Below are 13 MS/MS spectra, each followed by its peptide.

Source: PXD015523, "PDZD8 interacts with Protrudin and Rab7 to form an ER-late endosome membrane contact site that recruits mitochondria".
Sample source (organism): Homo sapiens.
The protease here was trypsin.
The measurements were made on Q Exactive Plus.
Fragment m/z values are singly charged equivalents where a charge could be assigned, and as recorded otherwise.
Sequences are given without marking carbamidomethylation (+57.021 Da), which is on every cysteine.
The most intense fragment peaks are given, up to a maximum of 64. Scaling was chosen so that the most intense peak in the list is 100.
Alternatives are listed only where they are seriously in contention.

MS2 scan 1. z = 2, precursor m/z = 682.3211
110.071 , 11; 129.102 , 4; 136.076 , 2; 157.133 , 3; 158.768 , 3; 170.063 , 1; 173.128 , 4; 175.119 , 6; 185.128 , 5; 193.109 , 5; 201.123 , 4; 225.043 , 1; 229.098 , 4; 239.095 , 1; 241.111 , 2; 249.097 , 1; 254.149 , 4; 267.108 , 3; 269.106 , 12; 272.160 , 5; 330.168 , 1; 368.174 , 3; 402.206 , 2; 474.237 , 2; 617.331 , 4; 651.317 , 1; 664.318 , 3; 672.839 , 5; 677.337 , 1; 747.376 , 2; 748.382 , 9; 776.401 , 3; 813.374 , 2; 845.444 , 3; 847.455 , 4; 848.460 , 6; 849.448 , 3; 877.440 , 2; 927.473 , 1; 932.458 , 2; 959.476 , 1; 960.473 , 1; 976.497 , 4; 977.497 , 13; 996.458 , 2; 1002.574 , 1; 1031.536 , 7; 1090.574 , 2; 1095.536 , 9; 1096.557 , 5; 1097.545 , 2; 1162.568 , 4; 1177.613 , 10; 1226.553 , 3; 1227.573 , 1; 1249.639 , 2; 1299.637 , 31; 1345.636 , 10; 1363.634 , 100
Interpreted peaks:
175.119 → y1 +R
845.444 → y8
1097.545 → y10 +DH
267.108 → b2 +HE
249.097 → b2-H2O
1363.634 → prec
110.071 → immonium H
Ranking:
1) HEDHQVSDGALR [high]
Modifications: none
Protein match: E3 ubiquitin-protein ligase HECTD1 (HECTD1, Q9ULT8)
Protein positions: 197-208
Residues the ladder does not order: H1-E2, D3-H4, Q5-L11

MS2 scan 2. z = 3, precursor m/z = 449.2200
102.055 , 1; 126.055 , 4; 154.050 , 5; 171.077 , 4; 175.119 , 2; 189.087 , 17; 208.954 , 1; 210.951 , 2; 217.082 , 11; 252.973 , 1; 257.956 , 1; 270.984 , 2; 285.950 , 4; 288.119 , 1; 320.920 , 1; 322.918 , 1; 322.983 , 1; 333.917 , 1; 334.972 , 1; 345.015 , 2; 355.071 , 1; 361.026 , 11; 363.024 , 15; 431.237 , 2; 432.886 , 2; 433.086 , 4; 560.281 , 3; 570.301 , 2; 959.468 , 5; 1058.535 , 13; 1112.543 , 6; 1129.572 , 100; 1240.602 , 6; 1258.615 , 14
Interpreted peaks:
175.119 → y1 +R
431.237 → y3 +QQ
560.281 → y4 +E
959.468 → y7 +RQD
1058.535 → y8 +V
1129.572 → y9 +A
1258.615 → y10 +E
217.082 → b2 +SE
288.119 → b3 +A
1112.543 → y9-NH3
1240.602 → y10-H2O
189.087 → a2
102.055 → immonium E
Ranking:
1) SEAVRQDEQQR [very high]
Modifications: none
Protein match: Ribosome-binding protein 1 (RRBP1, Q9P2E9)
Protein positions: 842-852
Residues the ladder does not order: R5-D7

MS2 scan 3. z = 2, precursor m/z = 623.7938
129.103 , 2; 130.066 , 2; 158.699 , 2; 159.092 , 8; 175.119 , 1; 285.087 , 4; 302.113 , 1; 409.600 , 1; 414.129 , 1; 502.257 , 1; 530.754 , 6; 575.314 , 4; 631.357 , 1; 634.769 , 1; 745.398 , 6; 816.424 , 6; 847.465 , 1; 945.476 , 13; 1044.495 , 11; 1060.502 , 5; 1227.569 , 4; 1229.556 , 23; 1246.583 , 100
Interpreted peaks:
175.119 → y1 +R
631.357 → y5
745.398 → y6 +N
816.424 → y7 +A
945.476 → y8 +E
1060.502 → y9 +D
530.754 → y9++
302.113 → b2 +WD
1246.583 → prec
159.092 → immonium W
Ranking:
1) WDEANAEKQR [very high]
Modifications: none
Protein match: Oxysterol-binding protein 1 (OSBP, P22059)
Protein positions: 729-738
Residues the ladder does not order: A6-Q9

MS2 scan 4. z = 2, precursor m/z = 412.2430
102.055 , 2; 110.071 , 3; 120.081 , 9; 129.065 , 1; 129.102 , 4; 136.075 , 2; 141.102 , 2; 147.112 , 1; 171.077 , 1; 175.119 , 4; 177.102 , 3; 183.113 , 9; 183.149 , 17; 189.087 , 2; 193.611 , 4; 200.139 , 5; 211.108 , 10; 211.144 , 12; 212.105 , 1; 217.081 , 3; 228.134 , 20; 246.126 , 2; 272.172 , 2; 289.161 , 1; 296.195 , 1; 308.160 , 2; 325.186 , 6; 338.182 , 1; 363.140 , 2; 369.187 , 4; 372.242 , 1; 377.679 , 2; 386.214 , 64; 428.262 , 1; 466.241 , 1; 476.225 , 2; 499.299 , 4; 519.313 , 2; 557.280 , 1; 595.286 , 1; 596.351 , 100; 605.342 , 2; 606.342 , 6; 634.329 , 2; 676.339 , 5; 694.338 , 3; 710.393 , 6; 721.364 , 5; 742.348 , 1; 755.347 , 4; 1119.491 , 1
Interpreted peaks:
175.119 → y1 +R
289.161 → y3 +GG
386.214 → y4 +P
193.611 → y4++
499.299 → y5 +L
596.351 → y6 +P
710.393 → y7 +N
228.134 → b2 +IN
325.186 → b3 +P
369.187 → y4-NH3
211.108 → b2-NH3
308.160 → b3-NH3
200.139 → a2
183.149 → int(PL-CO)
211.144 → int(PL)
212.105 → int(NP)
Ranking:
1) INPLPGGR [very high]
Modifications: none
Protein match: Cell cycle and apoptosis regulator protein 2 (CCAR2, Q8N163)
Protein positions: 9-16
Residues the ladder does not order: none

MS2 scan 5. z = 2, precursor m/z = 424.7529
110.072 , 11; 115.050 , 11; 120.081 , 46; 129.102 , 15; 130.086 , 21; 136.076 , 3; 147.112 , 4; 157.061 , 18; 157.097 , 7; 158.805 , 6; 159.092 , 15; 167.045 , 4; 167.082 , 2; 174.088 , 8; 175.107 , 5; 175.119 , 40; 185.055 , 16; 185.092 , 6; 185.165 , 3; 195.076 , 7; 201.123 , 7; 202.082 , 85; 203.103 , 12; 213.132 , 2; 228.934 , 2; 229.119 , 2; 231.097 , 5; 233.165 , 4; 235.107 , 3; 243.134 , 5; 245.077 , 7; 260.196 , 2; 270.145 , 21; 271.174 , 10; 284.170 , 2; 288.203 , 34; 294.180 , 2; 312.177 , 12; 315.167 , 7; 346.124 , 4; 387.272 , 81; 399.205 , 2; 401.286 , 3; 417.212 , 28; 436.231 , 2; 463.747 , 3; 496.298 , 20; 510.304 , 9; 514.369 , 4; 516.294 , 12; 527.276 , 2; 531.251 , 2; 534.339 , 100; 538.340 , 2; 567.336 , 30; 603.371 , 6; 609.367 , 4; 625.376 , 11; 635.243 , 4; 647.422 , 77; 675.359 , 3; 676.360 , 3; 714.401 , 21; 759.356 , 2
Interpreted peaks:
175.119 → y1 +R
288.203 → y2 +L
387.272 → y3 +V
534.339 → y4 +F
647.422 → y5 +L
202.082 → b2 +SN
315.167 → b3 +L
271.174 → y2-NH3
185.055 → b2-NH3
174.088 → a2
120.081 → immonium F
Ranking:
1) SNLFVLR [very high]
Modifications: none
Protein match: Echinoderm microtubule-associated protein-like 3 (EML3, Q32P44)
Protein positions: 263-269
Residues the ladder does not order: S1-N2

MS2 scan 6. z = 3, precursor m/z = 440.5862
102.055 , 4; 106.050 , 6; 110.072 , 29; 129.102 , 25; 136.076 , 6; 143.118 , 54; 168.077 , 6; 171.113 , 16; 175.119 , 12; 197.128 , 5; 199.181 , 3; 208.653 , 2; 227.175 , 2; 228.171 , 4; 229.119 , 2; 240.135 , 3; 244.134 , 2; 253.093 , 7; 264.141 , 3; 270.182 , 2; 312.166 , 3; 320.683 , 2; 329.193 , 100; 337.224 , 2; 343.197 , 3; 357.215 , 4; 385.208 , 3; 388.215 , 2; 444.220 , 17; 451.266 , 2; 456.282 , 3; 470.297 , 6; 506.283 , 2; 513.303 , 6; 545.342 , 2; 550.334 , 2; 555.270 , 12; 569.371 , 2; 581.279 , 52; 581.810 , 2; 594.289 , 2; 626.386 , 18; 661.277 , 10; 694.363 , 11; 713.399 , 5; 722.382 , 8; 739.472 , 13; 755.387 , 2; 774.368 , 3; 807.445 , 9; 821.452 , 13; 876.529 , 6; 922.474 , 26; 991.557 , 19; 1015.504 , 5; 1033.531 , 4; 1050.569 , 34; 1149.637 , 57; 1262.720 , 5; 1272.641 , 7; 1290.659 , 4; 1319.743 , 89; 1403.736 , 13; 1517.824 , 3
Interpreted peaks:
175.119 → y1 +R
329.193 → y3 +PG
444.220 → y4 +D
581.279 → y5 +H
694.363 → y6 +I
807.445 → y7 +I
922.474 → y8 +D
1050.569 → y9 +K
1149.637 → y10 +V
1262.720 → y11 +I
171.113 → b2 +GI
270.182 → b3 +V
513.303 → b5 +KD
626.386 → b6 +I
739.472 → b7 +I
876.529 → b8 +H
991.557 → b9 +D
312.166 → y3-NH3
143.118 → a2
1319.743 → prec
199.181 → int(II-CO)
227.175 → int(II)
228.171 → int(VK)
229.119 → int(DI)
253.093 → int(HD)
343.197 → int(VKD)
357.215 → int(KDI)
456.282 → int(IVKD)
470.297 → int(KDII)
110.072 → immonium H
Ranking:
1) GIVKDIIHDPGR [very high]
Modifications: none
Protein match: Large ribosomal subunit protein uL2 (RPL8, P62917)
Protein positions: 43-54
Residues the ladder does not order: P10-G11

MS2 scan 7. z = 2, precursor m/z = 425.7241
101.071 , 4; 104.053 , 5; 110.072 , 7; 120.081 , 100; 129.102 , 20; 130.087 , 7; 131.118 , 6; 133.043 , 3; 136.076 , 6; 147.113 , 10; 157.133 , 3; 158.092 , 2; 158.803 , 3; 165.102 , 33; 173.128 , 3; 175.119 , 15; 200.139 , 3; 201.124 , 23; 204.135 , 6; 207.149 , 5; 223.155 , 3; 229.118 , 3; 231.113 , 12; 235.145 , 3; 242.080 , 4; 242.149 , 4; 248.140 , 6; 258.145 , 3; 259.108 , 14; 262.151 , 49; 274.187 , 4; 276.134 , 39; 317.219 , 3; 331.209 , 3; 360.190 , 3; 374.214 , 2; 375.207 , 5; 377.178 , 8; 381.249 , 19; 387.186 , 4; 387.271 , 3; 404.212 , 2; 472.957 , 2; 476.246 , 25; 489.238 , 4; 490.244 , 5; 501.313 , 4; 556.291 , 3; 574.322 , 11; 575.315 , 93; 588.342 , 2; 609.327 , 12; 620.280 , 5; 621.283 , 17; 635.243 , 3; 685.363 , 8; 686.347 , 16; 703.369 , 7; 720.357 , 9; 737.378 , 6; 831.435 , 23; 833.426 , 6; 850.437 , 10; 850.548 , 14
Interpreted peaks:
175.119 → y1 +R
262.151 → y2 +S
377.178 → y3 +D
476.246 → y4 +V
575.315 → y5 +V
703.369 → y6 +Q
276.134 → b2 +FQ
158.092 → y1-NH3
685.363 → y6-H2O
686.347 → y6-NH3
259.108 → b2-NH3
248.140 → a2
850.437 → prec
101.071 → immonium Q
120.081 → immonium F
Ranking:
1) FQVVDSR [very high]
Modifications: none
Protein match: 3-mercaptopyruvate sulfurtransferase (MPST, P25325)
Protein positions: 178-184
Residues the ladder does not order: none

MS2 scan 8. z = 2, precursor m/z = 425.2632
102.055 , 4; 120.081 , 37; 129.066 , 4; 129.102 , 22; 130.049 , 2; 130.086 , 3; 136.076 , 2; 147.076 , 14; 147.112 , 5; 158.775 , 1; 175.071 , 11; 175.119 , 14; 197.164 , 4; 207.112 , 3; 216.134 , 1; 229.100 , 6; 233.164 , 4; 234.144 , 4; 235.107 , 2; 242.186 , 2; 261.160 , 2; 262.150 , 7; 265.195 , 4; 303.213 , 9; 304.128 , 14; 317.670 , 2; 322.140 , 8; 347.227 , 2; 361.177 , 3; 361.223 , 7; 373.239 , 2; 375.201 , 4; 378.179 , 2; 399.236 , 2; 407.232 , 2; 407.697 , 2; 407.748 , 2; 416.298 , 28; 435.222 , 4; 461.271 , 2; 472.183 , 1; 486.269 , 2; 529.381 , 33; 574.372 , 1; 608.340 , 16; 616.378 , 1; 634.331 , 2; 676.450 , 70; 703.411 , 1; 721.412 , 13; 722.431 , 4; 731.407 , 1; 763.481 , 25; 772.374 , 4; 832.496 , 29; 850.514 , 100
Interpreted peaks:
147.112 → y1 +K
234.144 → y2 +S
347.227 → y3 +L
461.271 → y4 +N
608.340 → y5 +F
242.186 → b2 +KL
616.378 → b5 +FNL
703.411 → b6 +S
129.102 → y1-H2O
130.086 → y1-NH3
216.134 → y2-H2O
486.269 → b4-NH3
120.081 → immonium F
Ranking:
1) KLFNLSK [very high]
Modifications: none
Protein match: Small ribosomal subunit protein eS6 (RPS6, P62753)
Protein positions: 143-149
Residues the ladder does not order: K1-L2

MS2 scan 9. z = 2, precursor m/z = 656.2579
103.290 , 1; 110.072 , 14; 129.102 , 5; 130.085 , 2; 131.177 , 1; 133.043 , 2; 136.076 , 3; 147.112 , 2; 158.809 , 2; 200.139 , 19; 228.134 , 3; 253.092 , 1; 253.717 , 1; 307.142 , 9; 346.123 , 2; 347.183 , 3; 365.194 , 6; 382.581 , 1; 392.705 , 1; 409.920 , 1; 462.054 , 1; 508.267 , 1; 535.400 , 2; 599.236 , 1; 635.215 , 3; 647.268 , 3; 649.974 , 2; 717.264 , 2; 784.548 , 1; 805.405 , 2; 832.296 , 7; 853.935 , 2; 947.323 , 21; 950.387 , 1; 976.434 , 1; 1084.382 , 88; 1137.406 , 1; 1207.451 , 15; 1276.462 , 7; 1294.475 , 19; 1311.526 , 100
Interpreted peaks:
147.112 → y1 +K
307.142 → y2 +C
717.264 → y5 +SCY
832.296 → y6 +D
947.323 → y7 +D
1084.382 → y8 +H
599.236 → y9++ +L
228.134 → b2 +NL
365.194 → b3 +H
129.102 → y1-H2O
130.085 → y1-NH3
347.183 → b3-H2O
200.139 → a2
253.092 → int(HD)
110.072 → immonium H
133.043 → immonium C(cam)
136.076 → immonium Y
Ranking:
1) NLHDDSCYCK [very high]
Modifications: only the fixed ones
Protein match: Oxysterol-binding protein-related protein 3 (OSBPL3, Q9H4L5)
Protein positions: 710-719
Residues the ladder does not order: S6-Y8

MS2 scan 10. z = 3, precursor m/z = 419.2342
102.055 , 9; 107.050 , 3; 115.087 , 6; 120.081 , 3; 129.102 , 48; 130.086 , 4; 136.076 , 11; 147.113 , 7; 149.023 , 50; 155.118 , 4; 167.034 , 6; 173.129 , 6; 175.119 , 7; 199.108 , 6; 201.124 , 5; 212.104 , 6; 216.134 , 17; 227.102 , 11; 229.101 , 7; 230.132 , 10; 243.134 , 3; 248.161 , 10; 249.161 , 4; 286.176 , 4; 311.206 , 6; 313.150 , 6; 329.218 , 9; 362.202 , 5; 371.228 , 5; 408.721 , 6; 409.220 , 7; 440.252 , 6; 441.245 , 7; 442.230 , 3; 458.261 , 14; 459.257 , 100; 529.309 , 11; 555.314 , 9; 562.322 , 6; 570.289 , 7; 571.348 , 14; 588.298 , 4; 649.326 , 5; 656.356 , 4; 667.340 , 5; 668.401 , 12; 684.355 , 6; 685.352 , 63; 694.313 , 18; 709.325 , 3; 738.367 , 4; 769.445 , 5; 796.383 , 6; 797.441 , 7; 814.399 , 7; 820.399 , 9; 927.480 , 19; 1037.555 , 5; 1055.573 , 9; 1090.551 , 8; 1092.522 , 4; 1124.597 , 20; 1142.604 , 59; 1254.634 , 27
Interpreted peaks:
147.113 → y1 +K
248.161 → y2 +T
362.202 → y3 +N
459.257 → y4 +P
230.132 → y4++
588.298 → y5 +E
685.352 → y6 +P
814.399 → y7 +E
927.480 → y8 +L
1055.573 → y9 +K
1142.604 → y10 +S
201.124 → b2 +LS
329.218 → b3 +K
571.348 → b5 +LE
286.176 → b5++
668.401 → b6 +P
797.441 → b7 +E
129.102 → y1-H2O
130.086 → y1-NH3
441.245 → y4-H2O
442.230 → y4-NH3
570.289 → y5-H2O
667.340 → y6-H2O
796.383 → y7-H2O
1037.555 → y9-H2O
1124.597 → y10-H2O
311.206 → b3-H2O
173.129 → a2
769.445 → a7
199.108 → int(EP-CO)
212.104 → int(PN)
216.134 → int(SK)
227.102 → int(EP)
243.134 → int(LE)
313.150 → int(PNT)
371.228 → int(KLE)
458.261 → int(SKLE)
102.055 → immonium E
Ranking:
1) LSKLEPEPNTK [very high]
Modifications: none
Protein match: Syntaxin-18 (STX18, Q9P2W9)
Protein positions: 166-176
Residues the ladder does not order: none

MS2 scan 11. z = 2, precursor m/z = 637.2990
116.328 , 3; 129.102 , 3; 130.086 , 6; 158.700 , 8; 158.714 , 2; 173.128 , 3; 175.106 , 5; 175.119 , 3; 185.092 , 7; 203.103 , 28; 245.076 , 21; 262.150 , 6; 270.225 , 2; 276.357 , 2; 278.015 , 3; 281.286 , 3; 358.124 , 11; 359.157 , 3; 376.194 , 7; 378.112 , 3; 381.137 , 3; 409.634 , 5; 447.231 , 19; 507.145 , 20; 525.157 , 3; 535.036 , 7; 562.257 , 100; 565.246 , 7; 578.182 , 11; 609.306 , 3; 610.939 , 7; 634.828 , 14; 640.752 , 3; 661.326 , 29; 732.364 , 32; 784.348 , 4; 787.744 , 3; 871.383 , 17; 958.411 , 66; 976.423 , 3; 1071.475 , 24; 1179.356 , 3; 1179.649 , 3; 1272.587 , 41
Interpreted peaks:
175.119 → y1 +R
784.348 → y6
871.383 → y7 +S
958.411 → y8 +S
203.103 → b2 +TT
185.092 → b2-H2O
175.106 → a2
Ranking:
1) TTISSTSEYER [very high]
Modifications: none
Protein match: Transcription factor TFIIIB component B'' homolog (BDP1, A6H8Y1)
Protein positions: 1815-1825
Residues the ladder does not order: T6-E10

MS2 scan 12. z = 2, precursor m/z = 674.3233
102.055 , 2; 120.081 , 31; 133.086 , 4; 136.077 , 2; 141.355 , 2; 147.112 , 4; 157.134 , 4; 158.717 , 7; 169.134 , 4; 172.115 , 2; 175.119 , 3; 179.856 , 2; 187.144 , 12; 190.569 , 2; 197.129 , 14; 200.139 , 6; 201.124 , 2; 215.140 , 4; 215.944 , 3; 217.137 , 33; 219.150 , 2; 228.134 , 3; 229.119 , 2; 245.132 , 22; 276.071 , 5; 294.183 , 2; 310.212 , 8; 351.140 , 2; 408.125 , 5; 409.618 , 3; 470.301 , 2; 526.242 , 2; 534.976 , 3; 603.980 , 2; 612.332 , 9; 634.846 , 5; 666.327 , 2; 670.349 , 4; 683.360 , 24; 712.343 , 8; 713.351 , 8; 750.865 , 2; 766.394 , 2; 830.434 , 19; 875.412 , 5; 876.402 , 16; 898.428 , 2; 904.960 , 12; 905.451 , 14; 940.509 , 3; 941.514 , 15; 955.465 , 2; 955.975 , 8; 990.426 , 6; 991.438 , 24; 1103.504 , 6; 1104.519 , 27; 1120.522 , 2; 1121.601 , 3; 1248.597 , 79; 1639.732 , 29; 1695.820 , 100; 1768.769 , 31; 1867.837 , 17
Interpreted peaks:
175.119 → y1 +R
526.242 → y4 +YMG
712.343 → y6 +SV
875.412 → y7 +Y
990.426 → y8 +D
1103.504 → y9 +L
245.132 → b2 +ML
217.137 → a2
136.077 → immonium Y
Ranking:
1) MLLDYSVYMGR [high]
Modifications: none
Protein match: Testis-expressed protein 2 (TEX2, Q8IWB9)
Protein positions: 772-782
Residues the ladder does not order: M1-L2, S6-V7, Y8-G10

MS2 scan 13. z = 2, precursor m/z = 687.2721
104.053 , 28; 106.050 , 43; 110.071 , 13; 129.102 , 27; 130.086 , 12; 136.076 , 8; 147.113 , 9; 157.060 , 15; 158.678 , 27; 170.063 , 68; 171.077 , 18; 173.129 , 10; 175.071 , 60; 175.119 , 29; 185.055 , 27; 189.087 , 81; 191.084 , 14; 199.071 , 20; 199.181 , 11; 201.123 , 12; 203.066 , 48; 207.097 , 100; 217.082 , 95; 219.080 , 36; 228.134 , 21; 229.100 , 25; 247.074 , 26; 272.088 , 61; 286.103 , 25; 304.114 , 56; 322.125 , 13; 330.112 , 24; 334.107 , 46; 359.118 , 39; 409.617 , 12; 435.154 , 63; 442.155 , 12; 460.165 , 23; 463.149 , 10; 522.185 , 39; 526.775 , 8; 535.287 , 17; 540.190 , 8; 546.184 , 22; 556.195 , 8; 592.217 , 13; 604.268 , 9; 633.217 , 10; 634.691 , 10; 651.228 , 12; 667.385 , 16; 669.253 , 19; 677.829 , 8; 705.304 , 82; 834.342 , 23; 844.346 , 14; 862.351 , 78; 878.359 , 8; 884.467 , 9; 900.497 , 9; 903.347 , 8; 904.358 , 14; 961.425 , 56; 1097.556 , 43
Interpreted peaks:
106.050 → y1 +S
207.097 → y2 +T
322.125 → y3 +D
540.190 → y5 +SM
669.253 → y6 +E
203.066 → b2 +DS
592.217 → b6
705.304 → b7 +L
834.342 → b8 +E
189.087 → y2-H2O
304.114 → y3-H2O
435.154 → y4-H2O
522.185 → y5-H2O
651.228 → y6-H2O
878.359 → y8-H2O
185.055 → b2-H2O
272.088 → b3-H2O
359.118 → b4-H2O
460.165 → b5-H2O
904.358 → b9-NH3
175.071 → a2
191.084 → int(SM-CO)
199.071 → int(ES-H2O)
217.082 → int(ES)
219.080 → int(SM)
228.134 → int(NL)
247.074 → int(MD)
334.107 → int(SMD)
463.149 → int(ESMD)
104.053 → immonium M
Ranking:
1) DSSSTNLESMDTS [very high]
Modifications: none
Protein match: Cullin-associated NEDD8-dissociated protein 1 (CAND1, Q86VP6)
Protein positions: 1218-1230
Residues the ladder does not order: D1-S2, S3-N6, S9-M10